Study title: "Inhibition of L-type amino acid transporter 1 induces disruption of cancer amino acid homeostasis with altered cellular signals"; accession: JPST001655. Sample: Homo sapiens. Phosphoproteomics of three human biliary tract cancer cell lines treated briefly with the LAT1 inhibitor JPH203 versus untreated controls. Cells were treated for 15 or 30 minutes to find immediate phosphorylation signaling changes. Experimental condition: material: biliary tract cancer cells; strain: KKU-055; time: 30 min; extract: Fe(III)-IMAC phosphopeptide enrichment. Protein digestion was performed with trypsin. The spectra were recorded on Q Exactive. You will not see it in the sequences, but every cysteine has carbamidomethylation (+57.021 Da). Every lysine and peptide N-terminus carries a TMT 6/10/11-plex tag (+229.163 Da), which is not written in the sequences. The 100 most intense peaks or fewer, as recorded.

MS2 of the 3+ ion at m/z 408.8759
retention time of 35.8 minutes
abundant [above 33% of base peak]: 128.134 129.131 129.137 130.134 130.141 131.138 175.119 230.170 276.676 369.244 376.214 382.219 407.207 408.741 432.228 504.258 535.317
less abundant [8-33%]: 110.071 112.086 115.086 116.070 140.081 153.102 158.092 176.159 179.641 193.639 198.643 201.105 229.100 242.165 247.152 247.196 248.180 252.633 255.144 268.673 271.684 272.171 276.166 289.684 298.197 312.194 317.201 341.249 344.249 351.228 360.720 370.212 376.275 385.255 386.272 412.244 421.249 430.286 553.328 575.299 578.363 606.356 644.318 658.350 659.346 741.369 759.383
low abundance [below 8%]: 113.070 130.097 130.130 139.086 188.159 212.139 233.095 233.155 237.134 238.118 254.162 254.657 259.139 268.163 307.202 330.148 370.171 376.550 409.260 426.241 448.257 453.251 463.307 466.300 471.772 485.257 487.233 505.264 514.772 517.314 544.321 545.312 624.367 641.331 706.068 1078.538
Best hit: RPS[Phospho]APMTR (prob. 99%)
Modifications: phosphorylation on S3
Elemental formula: C45[13C]4H87N15[15N]O16PS
Calculated monoisotopic mass: 1223.6049 Da
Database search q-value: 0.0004
Protein: Tubulin polyglutamylase complex subunit 1 (TPGS1, Q6ZTW0)
Residues: 264-271
Protein's organism: Homo sapiens
Measured neutral mass: 1223.606 Da
Ions assigned:
112.09 → imm R-NH3
128.13 → reporter
129.13 → reporter
129.14 → reporter
130.13 → reporter
130.13 → reporter
130.14 → reporter
131.14 → reporter
158.09 → y1-NH3
175.12 → y1
193.64 → b1^2
230.17 → tag ion
242.17 → b2^2
252.63 → y4^2
259.14 → y2-NH3
276.17 → y2
276.68 → b3-H3PO4^2
312.19 → b4-H3PO4^2
330.15 → internal PMT
360.72 → b5-H3PO4^2
376.21 → p-H3PO4^3
376.55 → p-H3PO4^3+i
386.27 → b1
407.21 → y3
426.24 → b6-H3PO4^2
466.30 → b2-NH3
487.23 → y4-NH3
504.26 → y4
505.26 → y4+i
575.30 → y5
644.32 → y6-H3PO4
741.37 → y7-H3PO4